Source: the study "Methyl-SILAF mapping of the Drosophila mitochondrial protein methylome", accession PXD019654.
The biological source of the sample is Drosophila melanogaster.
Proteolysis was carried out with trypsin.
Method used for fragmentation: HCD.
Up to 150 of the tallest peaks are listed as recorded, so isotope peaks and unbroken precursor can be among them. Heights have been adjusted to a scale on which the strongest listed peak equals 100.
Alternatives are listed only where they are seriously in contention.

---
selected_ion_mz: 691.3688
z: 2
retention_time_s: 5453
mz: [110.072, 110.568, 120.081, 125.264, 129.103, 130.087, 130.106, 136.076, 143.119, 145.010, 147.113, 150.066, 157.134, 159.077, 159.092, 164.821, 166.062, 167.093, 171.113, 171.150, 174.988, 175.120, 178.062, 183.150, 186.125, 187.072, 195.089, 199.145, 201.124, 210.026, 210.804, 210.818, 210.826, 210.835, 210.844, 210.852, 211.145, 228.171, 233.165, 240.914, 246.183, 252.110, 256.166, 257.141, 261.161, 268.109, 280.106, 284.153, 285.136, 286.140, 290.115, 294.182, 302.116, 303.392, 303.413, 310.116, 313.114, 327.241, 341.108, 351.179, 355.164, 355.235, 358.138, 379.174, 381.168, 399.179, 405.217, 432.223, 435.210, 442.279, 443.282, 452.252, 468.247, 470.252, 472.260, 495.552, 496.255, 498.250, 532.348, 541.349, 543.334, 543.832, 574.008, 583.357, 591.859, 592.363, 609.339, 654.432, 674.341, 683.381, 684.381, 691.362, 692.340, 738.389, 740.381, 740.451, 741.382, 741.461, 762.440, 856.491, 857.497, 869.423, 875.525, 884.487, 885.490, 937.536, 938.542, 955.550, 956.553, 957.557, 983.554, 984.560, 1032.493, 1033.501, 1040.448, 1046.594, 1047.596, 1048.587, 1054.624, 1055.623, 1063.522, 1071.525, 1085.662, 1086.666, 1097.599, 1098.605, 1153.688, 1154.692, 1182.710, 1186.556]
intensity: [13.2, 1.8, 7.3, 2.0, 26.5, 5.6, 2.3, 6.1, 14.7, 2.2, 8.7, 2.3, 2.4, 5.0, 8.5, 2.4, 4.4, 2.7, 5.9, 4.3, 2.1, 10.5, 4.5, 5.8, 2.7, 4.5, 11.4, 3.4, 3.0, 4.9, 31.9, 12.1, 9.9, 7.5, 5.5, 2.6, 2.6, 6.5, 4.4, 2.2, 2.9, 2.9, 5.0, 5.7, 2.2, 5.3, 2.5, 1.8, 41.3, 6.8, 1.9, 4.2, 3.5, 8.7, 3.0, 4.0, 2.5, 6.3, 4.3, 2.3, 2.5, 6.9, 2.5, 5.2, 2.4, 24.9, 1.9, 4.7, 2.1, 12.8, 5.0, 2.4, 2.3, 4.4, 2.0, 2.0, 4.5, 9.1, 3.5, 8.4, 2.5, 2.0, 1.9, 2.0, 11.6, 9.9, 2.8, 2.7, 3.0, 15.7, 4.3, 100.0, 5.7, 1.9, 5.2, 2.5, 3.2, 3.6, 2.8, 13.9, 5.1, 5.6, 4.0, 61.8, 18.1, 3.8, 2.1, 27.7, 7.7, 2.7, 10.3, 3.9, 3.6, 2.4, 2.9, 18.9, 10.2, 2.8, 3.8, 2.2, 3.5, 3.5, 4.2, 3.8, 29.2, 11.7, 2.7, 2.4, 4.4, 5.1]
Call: FHNVPLLEGAER
P(correct): 0.99
Could also be: -
Precursor error: +5.8 ppm; Share of listed intensity explained: 28%; Observed mass: 1380.723 Da
Annotation: y1 (175.12), y4 (432.22), y8 (884.49), y9 (983.55), y10 (1097.60), b2 (285.14), b3 (399.18), b4 (498.25), b3-H2O (381.17), a2 (257.14), a4 (470.25), int. HNV (351.18), immonium H (110.07), immonium F (120.08), b2 iso1 (286.14), y8 iso1 (885.49), y9 iso1 (984.56), y10 iso1 (1098.61)
Probable co-eluting peptide: VVPPILTETGKVK, 2+, precursor 690.93. Ions: y1 (147.11), b2 (199.15), y2 (246.18), y5 (532.35), y7 (762.44), y8 (875.53), y10 (1085.66), y11 (1182.71)